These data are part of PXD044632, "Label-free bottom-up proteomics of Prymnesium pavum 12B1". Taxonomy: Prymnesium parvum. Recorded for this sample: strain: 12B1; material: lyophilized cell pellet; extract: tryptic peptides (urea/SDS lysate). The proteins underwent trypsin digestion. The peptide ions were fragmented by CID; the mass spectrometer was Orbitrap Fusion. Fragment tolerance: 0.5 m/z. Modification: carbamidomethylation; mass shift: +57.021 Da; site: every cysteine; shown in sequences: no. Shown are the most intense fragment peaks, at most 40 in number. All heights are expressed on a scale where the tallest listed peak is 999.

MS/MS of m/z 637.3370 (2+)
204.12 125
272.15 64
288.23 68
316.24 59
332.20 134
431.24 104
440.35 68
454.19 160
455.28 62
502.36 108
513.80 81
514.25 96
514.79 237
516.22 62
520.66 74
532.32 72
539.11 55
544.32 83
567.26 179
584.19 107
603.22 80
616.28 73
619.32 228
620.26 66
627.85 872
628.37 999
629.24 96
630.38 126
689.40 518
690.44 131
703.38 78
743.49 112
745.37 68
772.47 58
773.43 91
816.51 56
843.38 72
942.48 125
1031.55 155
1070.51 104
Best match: SVESQLQAVQGK, probability 99%
Modified residues: none
Molecular formula: C53H92N16O20
Theoretical neutral mass: 1272.6674 Da
Precursor mass error: -6.2 ppm
Intensity explained: 40%
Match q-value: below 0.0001
Neutral mass: 1272.659 Da
Peak identities: 628.37 = precursor-H2O++, 332.20 = y3+, 630.38 = y6+, 204.12 = y2+, 942.48 = b9+, 743.49 = y7+, 502.36 = y5+, 1070.51 = b10+, 431.24 = y4+, 514.25 = b5-NH3+, 544.32 = y10++, 616.28 = a6+, 843.38 = b8+, 288.23 = a3+, 316.24 = b3+, 772.47 = b7+